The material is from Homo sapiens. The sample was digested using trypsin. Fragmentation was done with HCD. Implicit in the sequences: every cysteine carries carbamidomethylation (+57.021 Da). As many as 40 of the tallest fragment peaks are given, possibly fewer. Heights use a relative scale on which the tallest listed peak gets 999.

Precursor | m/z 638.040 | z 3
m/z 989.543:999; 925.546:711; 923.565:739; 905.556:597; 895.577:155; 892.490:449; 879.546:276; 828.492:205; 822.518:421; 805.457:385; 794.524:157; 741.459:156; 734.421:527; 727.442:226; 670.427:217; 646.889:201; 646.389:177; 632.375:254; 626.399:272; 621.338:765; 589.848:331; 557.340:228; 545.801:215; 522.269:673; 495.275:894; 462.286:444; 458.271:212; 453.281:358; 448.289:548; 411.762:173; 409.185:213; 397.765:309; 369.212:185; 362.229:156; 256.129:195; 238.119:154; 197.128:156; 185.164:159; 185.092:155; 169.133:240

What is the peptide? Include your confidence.
VLRKEPVTPSALVLM(+15.99)SR
Probability correct: 0.99
Runners-up: -

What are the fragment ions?
mz,ion
989.543,y9
495.275,y9^2+
621.338,y5
923.565,b8
925.546,y9-CH4SO
522.269,y4
905.556,b8-H2O
734.421,y6
892.490,y8
462.286,b8^2+
822.518,b7
805.457,y7
453.281,b8-H2O^2+
589.848,b11^2+
626.399,b5
169.133,int. PV-CO
557.340,y5-CH4SO
670.427,y6-CH4SO
545.801,y10^2+
409.185,y3
458.271,y4-CH4SO
828.492,y8-CH4SO
646.889,b12^2+ iso1
256.129,int. PSA
369.212,int. PSAL
646.389,b12^2+
411.762,b7^2+
185.164,a2
794.524,a7
362.229,b6^2+
197.128,int. PV
741.459,y7-CH4SO
185.092,int. PS
895.577,a8
238.119,int. PSA-H2O

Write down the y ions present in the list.
y3, y4, y5, y6, y7, y8, y9 and y10.

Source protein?
Aurora kinase B (AURKB, Q96GD4), residues 28 to 44.